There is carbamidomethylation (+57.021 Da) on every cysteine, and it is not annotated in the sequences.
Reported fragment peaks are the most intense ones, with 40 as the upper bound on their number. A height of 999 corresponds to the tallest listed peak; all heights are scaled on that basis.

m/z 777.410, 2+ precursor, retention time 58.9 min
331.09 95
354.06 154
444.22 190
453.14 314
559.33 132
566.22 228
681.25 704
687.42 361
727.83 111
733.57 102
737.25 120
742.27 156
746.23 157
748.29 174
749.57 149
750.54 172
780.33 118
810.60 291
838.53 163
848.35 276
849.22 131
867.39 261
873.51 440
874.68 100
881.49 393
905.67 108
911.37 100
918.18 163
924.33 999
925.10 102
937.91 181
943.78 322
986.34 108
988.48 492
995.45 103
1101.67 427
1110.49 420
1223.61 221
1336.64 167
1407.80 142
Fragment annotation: 331.09 y3 | 444.22 y4 | 559.33 y5 | 687.42 y7 | 873.51 y9 | 988.48 y10 | 1101.67 y11 | 354.06 b3 | 453.14 b4 | 566.22 b5 | 681.25 b6 | 780.33 b7 | 867.39 b8 | 924.33 b9 | 995.45 b10 | 1110.49 b11 | 1223.61 b12 | 1336.64 b13 | 1407.80 b14 or y14-H2O | 874.68 y9 isotope
Interpretation: QD[-18.0106]QVLDVSGADILAK
Estimated confidence: 0.85
Other candidates: something unlisted - 0.15
Chemical formula: C67H112N18O24
Monoisotopic mass: 1552.8097 Da
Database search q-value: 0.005
Neutral mass: 1552.805 Da
Order not fixed by the main ion series: Q1-Q3, A14-K15

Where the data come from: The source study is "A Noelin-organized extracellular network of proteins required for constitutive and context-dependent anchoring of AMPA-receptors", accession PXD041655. The study's record names Mus musculus and Rattus norvegicus. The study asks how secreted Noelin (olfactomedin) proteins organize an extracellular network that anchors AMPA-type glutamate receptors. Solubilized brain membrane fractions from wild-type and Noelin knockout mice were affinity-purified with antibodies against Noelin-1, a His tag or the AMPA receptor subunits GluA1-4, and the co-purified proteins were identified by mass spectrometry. Sample details: method: Orbitrap Elite, nanoLC-MS/MS, CID top-10, positive; genotype: wild type; treatment: affinity purification with anti-GluA1-4 antibody mix. Digestion protease: trypsin. Fragmentation: CID. Fragment tolerance: 0.5 m/z.